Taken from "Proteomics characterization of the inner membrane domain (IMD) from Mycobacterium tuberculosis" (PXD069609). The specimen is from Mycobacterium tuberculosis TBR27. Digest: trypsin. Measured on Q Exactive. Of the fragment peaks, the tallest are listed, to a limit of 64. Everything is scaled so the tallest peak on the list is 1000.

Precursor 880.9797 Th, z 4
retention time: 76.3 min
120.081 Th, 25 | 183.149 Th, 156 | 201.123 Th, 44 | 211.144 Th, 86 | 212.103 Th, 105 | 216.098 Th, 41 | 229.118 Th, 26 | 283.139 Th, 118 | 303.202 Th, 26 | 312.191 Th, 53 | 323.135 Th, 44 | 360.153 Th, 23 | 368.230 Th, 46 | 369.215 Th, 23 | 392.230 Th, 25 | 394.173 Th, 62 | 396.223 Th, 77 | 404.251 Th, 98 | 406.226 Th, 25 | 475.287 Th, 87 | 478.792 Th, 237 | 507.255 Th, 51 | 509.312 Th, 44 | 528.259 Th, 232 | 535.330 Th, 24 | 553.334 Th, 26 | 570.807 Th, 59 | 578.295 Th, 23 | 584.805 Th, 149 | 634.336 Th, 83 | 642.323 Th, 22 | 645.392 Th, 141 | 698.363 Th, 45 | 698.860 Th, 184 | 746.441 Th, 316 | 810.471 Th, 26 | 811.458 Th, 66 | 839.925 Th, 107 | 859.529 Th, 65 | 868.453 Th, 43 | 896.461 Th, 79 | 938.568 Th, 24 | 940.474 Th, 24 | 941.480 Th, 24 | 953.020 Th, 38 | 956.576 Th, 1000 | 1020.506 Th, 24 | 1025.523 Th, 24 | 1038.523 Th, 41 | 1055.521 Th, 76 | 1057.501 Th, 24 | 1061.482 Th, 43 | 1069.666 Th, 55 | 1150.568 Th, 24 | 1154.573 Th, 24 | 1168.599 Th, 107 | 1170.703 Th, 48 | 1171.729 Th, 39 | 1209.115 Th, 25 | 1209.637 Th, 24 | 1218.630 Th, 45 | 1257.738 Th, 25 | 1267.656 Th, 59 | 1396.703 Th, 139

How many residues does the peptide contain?
34 amino acid residues.

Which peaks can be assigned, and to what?
303.202 (y3); 404.251 (y4); 475.287 (y5); 645.392 (y7); 746.441 (y8); 859.529 (y9); 956.576 (y10); 478.792 (y10^2+); 1069.666 (y11); 535.330 (y11^2+); 1170.703 (y12); 1257.738 (y13); 698.363 (b6); 811.458 (b7); 406.226 (b7^2+); 940.474 (b8); 1055.521 (b9); 528.259 (b9^2+); 1168.599 (b10); 584.805 (b10^2+); 1267.656 (b11); 634.336 (b11^2+); 1396.703 (b12); 698.860 (b12^2+); 839.925 (b15^2+); 896.461 (b16^2+); 953.020 (b17^2+); 938.568 (y10-18); 1150.568 (b10-18); 183.149 (int(LP-28)); 201.123 (int(DI-28)); 211.144 (int(LP)); 212.103 (int(PN)); 216.098 (int(NT)); 229.118 (int(DI)); 283.139 (int(PNA)); 312.191 (int(TLP)); 360.153 (int(GSNT)); 369.215 (int(PITG)); 396.223 (int(PNAI)); 509.312 (int(PNAIL)); 553.334 (int(PITGLA)); 120.081 (Imm-F); 941.480 (b8 iso1)

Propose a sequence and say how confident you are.
HKVFGEIEDIVEPNAILGSNTSTLPITGLATGVK - 99%

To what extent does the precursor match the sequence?
The deviation from the calculated m/z of 880.9779 is +2.1 ppm.

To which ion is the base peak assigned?
The peak at m/z 956.576 comes from y10, that is, the last 10 residues (PITGLATGVK), charge 1+.

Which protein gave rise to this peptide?
Fatty oxidation protein FadB (fadB, A0A2I7W4T9), residues 420 to 453 (other genes whose proteins hold it: 1).